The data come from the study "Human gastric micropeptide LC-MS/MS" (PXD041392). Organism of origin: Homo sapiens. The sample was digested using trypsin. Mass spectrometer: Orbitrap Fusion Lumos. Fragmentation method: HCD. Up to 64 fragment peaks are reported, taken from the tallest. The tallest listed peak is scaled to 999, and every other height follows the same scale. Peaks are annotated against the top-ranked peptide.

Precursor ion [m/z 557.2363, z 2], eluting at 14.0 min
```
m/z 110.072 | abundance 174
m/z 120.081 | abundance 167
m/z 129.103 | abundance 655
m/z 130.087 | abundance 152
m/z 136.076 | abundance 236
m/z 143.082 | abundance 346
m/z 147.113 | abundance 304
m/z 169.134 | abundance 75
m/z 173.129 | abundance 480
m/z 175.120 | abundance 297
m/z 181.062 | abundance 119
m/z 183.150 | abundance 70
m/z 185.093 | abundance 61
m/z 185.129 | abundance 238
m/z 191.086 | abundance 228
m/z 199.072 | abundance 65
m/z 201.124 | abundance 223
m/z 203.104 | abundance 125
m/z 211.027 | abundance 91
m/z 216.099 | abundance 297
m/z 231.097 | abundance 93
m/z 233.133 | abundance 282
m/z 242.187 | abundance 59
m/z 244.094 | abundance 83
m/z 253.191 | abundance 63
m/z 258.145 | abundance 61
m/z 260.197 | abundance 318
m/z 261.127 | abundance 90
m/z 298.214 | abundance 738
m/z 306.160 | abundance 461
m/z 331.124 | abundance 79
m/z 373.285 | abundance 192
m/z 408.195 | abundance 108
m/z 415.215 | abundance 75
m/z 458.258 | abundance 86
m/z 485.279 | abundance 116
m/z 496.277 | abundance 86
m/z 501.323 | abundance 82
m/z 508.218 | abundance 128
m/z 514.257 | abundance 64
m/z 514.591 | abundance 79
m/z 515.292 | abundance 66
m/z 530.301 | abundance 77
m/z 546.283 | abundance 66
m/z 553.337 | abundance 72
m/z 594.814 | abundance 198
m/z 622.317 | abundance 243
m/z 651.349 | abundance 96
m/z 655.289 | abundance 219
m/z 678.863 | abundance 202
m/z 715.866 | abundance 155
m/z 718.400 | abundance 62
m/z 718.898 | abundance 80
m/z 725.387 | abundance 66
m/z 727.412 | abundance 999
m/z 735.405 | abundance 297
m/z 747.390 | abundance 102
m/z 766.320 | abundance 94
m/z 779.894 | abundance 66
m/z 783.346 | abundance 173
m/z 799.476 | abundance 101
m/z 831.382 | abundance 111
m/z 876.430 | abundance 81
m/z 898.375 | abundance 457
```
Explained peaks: 306.160 = y2 | 898.375 = y7 | 175.120 = y1 | 216.099 = b2 | 655.289 = y5 | 783.346 = y6 | 120.081 = immonium F | 508.218 = y4 | 766.320 = y6-17 | 331.124 = b3 | 199.072 = b2-17
Ranking:
- SQDQFSDMR (99%)
Modifications: none; Theoretical neutral mass: 1112.4557 Da; Share of listed intensity explained: 21%; Cleavages seen: 6 of 8; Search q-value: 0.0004; Protein: LIM domain only protein 7 (LMO7, Q8WWI1); Residues: 1034-1042; Observed mass: 1112.458 Da; Residues the ladder does not order: S1-Q2, S6-D7